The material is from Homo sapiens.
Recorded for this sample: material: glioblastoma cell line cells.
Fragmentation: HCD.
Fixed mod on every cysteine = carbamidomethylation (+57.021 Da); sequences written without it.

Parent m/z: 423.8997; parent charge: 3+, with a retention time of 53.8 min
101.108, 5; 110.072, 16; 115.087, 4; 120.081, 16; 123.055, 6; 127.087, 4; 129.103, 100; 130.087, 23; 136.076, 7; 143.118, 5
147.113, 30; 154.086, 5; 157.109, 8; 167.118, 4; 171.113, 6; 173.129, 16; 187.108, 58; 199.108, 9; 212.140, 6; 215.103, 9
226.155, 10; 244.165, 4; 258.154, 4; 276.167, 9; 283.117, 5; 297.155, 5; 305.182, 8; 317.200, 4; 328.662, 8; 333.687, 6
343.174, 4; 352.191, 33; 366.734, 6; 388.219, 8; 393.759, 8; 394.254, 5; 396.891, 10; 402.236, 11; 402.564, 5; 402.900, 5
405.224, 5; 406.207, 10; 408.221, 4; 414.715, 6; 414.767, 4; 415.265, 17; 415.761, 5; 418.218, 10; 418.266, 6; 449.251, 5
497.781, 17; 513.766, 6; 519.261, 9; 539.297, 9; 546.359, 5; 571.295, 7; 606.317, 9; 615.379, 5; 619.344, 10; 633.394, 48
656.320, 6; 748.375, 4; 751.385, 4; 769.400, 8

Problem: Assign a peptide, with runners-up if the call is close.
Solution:
1. KM[Oxidation]PKIHMSGPK (firm, 99%)

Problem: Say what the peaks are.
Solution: 147.11 y1; 244.17 y2; 388.22 y4; 519.26 y5; 656.32 y6; 328.66 y6++; 769.40 y7; 449.25 y8++; 497.78 y9++; 571.30 y10++; 513.77 b9++; 129.10 y1-H2O; 130.09 y1-NH3; 226.16 y2-H2O; 751.39 y7-H2O; 539.30 y10-CH4SO++; 212.14 b2-CH4SO; 101.11 a1; 402.56 p-CH4SO+++; 418.22 p-NH3+++; 110.07 immonium H; 402.90 p-CH4SO+++ M+1